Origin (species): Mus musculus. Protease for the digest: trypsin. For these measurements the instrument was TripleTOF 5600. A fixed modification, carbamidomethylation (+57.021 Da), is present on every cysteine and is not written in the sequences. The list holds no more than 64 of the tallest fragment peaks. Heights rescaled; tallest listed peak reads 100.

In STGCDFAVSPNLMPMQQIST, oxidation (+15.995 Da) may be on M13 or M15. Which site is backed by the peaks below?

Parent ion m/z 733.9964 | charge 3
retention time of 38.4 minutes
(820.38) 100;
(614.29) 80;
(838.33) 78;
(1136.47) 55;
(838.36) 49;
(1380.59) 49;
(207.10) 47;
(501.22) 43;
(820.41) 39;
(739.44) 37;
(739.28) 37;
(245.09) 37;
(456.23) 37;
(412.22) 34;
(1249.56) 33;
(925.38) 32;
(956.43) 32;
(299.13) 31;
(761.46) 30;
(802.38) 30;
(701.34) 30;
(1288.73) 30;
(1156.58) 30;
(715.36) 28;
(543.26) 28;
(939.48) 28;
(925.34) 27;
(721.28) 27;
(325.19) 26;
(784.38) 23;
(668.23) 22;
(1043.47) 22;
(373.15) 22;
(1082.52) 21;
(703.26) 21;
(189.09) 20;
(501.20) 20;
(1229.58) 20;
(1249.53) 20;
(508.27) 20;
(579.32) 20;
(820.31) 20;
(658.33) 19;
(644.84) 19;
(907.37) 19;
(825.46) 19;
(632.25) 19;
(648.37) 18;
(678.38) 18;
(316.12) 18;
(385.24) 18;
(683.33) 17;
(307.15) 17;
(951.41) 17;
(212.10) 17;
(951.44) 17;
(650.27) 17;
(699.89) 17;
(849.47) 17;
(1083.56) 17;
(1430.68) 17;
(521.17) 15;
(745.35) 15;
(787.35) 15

site: M15 | peptide: STGCDFAVSPNLMPM[Oxidation]QQIST. The signal assigned to y7 at 820.38 and b13 at 1380.59 is compatible with M15 and not with M13.

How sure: confident, 99%
Labelled peaks:
820.38 y7
614.29 int. PM[Oxidation]QQI
838.33 b8
1136.47 b11
1380.59 b13
207.10 y2
501.22 int. PM[Oxidation]QQ
739.28 b7
456.23 int. PNLM
412.22 int. SPNL
1249.56 b12
925.38 b9
802.38 y7-H2O
701.34 int. PM[Oxidation]QQIS
325.19 int. PNL
668.23 b6
189.09 b2
907.37 b9-H2O
951.44 y8
521.17 b5